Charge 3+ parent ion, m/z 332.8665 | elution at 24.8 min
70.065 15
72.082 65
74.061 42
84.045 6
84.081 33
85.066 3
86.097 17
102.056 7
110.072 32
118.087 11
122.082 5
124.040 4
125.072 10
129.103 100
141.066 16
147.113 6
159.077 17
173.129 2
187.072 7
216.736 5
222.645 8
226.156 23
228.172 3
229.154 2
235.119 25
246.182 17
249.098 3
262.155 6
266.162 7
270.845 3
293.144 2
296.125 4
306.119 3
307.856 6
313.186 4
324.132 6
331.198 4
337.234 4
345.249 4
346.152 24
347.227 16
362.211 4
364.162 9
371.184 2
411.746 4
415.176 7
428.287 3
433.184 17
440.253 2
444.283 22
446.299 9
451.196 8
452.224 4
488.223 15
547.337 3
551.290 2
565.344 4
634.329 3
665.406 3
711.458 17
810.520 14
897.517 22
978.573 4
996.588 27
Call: GEHKVTVKV
Certainty: confident
Molecular formula: C44H77N13O13; Theoretical neutral mass: 995.5764 Da; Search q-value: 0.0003; Measured neutral mass: 995.578 Da; Order not shown by the fragments: G1-E2
Ion assignments:
70.065 15 ?
72.082 65 imm. V
74.061 42 imm. T
84.045 6 imm. E-18
84.081 33 imm. K-17
85.066 3 ?
86.097 17 ?
102.056 7 imm. E
110.072 32 imm. H
118.087 11 y1
122.082 5 ?
124.040 4 ?
125.072 10 ?
129.103 100 ?
141.066 16 ?
147.113 6 ?
159.077 17 a2
173.129 2 y3^2+
187.072 7 b2
216.736 5 ?
222.645 8 ?
226.156 23 ?
228.172 3 y2-18
229.154 2 y2-17
235.119 25 ?
246.182 17 y2
249.098 3 ?
262.155 6 ?
266.162 7 ?
270.845 3 y7^3+
293.144 2 ?
296.125 4 ?
306.119 3 b3-18
307.856 6 ?
313.186 4 ?
324.132 6 b3
331.198 4 ?
337.234 4 y6^2+
345.249 4 y3
346.152 24 ?
347.227 16 ?
362.211 4 ?
364.162 9 ?
371.184 2 ?
411.746 4 ?
415.176 7 ?
428.287 3 y4-18
433.184 17 ?
440.253 2 b8^2+
444.283 22 ?
446.299 9 y4
451.196 8 ?
452.224 4 b4
488.223 15 ?
547.337 3 ?
551.290 2 b5
565.344 4 ?
634.329 3 b6-18
665.406 3 ?
711.458 17 ?
810.520 14 y7
897.517 22 ?
978.573 4 ?
996.588 27 p

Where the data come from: Biological source: Homo sapiens. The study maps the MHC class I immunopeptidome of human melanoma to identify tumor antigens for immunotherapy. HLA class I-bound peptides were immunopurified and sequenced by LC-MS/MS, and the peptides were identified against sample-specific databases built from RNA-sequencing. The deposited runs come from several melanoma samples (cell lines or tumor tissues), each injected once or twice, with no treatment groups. Experimental condition: extract: MHC class I immunoprecipitated peptides. The peptides under study were measured in the absence of a protease digestion step. Instrument of acquisition: orbitrap.